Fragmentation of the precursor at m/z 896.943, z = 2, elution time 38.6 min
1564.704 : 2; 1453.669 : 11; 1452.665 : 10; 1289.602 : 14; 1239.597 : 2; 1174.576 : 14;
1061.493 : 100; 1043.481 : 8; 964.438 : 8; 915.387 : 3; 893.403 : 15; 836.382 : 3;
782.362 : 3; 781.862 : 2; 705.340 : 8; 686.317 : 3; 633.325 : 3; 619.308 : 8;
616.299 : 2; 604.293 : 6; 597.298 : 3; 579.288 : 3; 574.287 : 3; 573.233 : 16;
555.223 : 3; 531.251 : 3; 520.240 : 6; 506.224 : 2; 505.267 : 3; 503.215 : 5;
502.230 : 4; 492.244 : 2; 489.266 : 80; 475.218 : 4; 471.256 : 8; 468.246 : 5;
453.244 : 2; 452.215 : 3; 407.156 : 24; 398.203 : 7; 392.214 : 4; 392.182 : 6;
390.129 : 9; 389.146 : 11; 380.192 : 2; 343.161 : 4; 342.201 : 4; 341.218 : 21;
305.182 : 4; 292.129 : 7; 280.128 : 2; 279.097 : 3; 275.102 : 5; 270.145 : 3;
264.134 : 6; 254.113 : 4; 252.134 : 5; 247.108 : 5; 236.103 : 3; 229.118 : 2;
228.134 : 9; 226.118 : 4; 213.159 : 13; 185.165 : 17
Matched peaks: 305.182 y3; 392.214 y4; 489.266 y5; 604.293 y6; 705.340 y7; 836.382 y8; 893.403 y9; 964.438 y10; 1061.493 y11; 531.251 y11²⁺; 1174.576 y12; 1289.602 y13; 1452.665 y14; 213.159 b2; 341.218 b3; 619.308 b5; 471.256 y5-H2O; 1043.481 y11-H2O; 781.862 y15-H2O²⁺; 185.165 a2; 226.118 int(PAG); 228.134 int(VQ); 229.118 int(DL); 264.134 int(QY-CO); 279.097 int(YD); 292.129 int(QY); 343.161 int(PSGT); 392.182 int(YDL); 407.156 int(QYD); 506.224 int(VQYD); 520.240 int(QYDL); 573.233 int(PAGMTD); 782.362 y15-H2O²⁺+i; 1453.669 y14+i
Ranking:
* LVQYDLPAGMTDPSGTK (secure)
Modifications: none
Theoretical neutral mass: 1791.8713 Da
Bond coverage: 13 of 16
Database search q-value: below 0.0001
Protein match: Mmc1 C-terminal domain-containing protein (CTHT_0065250, G0SG69)
Protein positions: 513-529
Protein's organism: Chaetomium thermophilum
Measured neutral mass: 1791.871 Da
Residues whose order the peaks leave open: L1-V2, G15-K17

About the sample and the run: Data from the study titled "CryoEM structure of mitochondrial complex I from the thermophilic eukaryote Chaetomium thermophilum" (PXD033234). The sample was obtained from Thermochaetoides thermophila. Recorded for this sample: material: purified mitochondrial complex I. The peptides result from digestion with trypsin. The measurements used Orbitrap Fusion Lumos as the mass spectrometer and HCD for fragmentation.